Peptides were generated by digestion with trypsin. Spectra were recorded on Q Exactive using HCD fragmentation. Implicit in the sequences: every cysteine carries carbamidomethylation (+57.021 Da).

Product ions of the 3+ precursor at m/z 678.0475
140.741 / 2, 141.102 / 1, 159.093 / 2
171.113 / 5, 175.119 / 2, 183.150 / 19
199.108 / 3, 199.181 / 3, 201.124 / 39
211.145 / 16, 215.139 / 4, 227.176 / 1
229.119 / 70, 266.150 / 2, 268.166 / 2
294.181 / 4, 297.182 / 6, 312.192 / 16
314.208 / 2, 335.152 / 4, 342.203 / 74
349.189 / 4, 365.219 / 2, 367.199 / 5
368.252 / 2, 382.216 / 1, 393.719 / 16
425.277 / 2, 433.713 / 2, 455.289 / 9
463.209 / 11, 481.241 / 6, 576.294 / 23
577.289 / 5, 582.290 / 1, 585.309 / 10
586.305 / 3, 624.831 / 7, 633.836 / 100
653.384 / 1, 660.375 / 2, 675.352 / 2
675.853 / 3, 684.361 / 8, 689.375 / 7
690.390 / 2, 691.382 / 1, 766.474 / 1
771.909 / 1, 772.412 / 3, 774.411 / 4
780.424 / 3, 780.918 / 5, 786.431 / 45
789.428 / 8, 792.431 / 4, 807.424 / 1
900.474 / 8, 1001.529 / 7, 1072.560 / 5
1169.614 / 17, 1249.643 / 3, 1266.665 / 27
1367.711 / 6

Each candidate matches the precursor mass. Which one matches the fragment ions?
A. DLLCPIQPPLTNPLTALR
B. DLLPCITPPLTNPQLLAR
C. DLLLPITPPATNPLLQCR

Best fit: C
b and y ions matched: 3 for A, 3 for B and 21 for C.

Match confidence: secure, 99%
Matched peaks:
171.113 → internal TP-CO
175.119 → y1
183.150 → internal LP-CO
199.108 → internal TP
199.181 → internal LL-CO
201.124 → a2
211.145 → internal LP
215.139 → internal IT
227.176 → internal LL
229.119 → b2
266.150 → internal PPA
294.181 → internal PIT-H2O
312.192 → internal PIT
314.208 → a3
335.152 → y2
342.203 → b3
367.199 → internal TPPA
393.719 → y6^2
425.277 → internal LPIT
455.289 → b4
463.209 → y3
481.241 → internal PPATN
576.294 → y4
585.309 → y10^2
624.831 → y11-H2O^2
633.836 → y11^2
675.352 → y12-H2O^2
675.853 → y12-NH3^2
684.361 → y12^2
689.375 → y5
766.474 → b7
780.424 → y14-H2O^2
780.918 → y14-NH3^2
786.431 → y6
789.428 → y14^2
900.474 → y7
1001.529 → y8
1072.560 → y9
1169.614 → y10
1249.643 → y11-NH3
1266.665 → y11
1367.711 → y12